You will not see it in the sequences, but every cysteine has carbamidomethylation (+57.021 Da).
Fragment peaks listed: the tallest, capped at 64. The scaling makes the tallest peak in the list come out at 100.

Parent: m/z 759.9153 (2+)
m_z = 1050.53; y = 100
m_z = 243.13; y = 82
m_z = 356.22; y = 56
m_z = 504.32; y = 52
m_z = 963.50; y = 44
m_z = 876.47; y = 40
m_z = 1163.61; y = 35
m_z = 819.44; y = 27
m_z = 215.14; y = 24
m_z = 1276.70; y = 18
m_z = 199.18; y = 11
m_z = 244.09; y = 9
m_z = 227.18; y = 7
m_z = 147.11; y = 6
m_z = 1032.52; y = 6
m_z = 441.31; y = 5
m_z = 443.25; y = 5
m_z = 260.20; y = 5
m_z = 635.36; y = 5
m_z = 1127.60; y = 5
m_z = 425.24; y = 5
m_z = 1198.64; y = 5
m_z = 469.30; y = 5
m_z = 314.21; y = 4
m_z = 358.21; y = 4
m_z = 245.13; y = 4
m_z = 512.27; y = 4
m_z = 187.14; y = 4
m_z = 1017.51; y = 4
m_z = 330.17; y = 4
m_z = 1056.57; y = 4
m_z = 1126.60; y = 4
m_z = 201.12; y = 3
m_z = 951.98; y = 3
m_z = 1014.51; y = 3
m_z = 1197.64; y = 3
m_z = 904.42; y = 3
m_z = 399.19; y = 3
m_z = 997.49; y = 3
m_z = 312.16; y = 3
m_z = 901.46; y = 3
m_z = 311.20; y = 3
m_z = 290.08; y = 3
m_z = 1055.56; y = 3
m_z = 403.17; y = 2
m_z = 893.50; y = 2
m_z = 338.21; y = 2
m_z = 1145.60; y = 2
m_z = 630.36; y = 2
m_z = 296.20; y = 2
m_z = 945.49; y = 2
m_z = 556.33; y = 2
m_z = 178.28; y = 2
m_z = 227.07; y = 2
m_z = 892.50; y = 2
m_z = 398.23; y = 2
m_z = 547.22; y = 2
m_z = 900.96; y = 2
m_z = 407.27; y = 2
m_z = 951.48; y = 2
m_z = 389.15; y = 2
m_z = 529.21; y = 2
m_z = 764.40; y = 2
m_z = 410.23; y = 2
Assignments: 147.11 is y1 +K; 260.20 is y2 +I; 407.27 is y3 +F; 504.32 is y4 +P; 635.36 is y5 +M; 819.44 is y7 +PS; 410.23 is y7²⁺; 876.47 is y8 +G; 963.50 is y9 +S; 1050.53 is y10 +S; 1163.61 is y11 +L; 1276.70 is y12 +L; 243.13 is b2 +LE; 356.22 is b3 +L; 469.30 is b4 +L; 556.33 is b5 +S; 945.49 is y9-H2O; 1032.52 is y10-H2O; 1145.60 is y11-H2O; 338.21 is b3-H2O; 215.14 is a2; 441.31 is a4; 199.18 is int LL-CO; 201.12 is int LS; 227.18 is int LL; 245.13 is int PF; 296.20 is int LLS-H2O; 314.21 is int LLS; 358.21 is int PFI; 443.25 is int ELLS
Candidate peptides:
#1 LELLSSGPSMPFIK | 99%
Mods: none; Formula: C70H115N15O20S; Cleavages seen: 11 of 13; Taxon: Homo sapiens; Residues the ladder does not order: L1-E2, P8-S9
Probably mixed in: DQMTCLDTLAAYYVQQARK (3+), giving 244.09 is b2; 892.50 is y7; 1055.56 is y8; 1126.60 is y9; 1197.64 is y10

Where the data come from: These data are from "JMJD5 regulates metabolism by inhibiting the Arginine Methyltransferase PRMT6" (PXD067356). Organisms in this study: Homo sapiens and Mus musculus. Conditions of this sample: genotype: JMJD5 catalytically dead mutant. The protease here was trypsin. MS2 spectra: HCD, acquired on Orbitrap Fusion Lumos.